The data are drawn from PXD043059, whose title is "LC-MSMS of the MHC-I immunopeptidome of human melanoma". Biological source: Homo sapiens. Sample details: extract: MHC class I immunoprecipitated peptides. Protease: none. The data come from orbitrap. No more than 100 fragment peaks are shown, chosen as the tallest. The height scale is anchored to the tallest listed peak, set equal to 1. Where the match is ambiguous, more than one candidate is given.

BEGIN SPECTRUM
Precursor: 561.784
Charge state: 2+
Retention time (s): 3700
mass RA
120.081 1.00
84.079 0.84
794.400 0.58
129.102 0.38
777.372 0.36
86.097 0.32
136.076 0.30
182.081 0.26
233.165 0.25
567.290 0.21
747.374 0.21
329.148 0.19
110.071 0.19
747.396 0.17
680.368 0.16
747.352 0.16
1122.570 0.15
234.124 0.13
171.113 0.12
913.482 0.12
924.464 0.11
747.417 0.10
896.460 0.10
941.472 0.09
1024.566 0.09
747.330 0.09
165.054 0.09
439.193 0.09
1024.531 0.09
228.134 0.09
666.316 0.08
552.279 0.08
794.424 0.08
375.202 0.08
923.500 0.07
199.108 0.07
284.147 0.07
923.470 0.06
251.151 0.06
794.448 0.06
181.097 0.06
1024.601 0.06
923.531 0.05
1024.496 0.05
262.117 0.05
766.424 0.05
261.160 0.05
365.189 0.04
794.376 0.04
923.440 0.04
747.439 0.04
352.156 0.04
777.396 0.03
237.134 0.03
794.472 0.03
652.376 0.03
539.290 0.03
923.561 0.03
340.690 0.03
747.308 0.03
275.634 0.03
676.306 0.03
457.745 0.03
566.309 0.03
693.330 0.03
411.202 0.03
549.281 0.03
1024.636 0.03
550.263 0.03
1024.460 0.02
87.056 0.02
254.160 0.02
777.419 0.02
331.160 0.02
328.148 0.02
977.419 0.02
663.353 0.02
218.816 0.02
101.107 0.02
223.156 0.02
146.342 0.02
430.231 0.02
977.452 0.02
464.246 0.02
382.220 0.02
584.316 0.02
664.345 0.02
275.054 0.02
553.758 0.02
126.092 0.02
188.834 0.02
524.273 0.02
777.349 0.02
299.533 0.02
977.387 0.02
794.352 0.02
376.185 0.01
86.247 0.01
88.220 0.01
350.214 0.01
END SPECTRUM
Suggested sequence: KSDVHLNFY
Estimated confidence: 99%
Molecular formula: C52H75N13O15
Monoisotopic mass: 1121.5506 Da
Bonds covered: 6 of 8
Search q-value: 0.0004
Protein match: Helicase-like transcription factor (HLTF, Q14527)
Neutral mass: 1121.553 Da
Peak assignments: 182.081 -> y1 | 329.148 -> y2 | 693.330 -> y5 | 331.160 -> b3 | 430.231 -> b4 | 567.290 -> b5 | 284.147 -> b5 2+ | 680.368 -> b6 | 340.690 -> b6 2+ | 794.424 -> b7 | 941.472 -> b8 | 676.306 -> y5-NH3 | 977.452 -> y8-NH3 | 199.108 -> b2-NH3 | 549.281 -> b5-H2O | 550.263 -> b5-NH3 | 275.634 -> b5-NH3 2+ | 663.353 -> b6-NH3 | 777.396 -> b7-NH3 | 923.470 -> b8-H2O | 924.464 -> b8-NH3 | 101.107 -> a1 | 539.290 -> a5 | 652.376 -> a6 | 766.424 -> a7 | 913.482 -> a8 | 375.202 -> LNF internal | 439.193 -> SDVH internal | 84.079 -> imm K-NH3 | 86.097 -> imm L/I | 87.056 -> imm N | 110.071 -> imm H | 120.081 -> imm F | 136.076 -> imm Y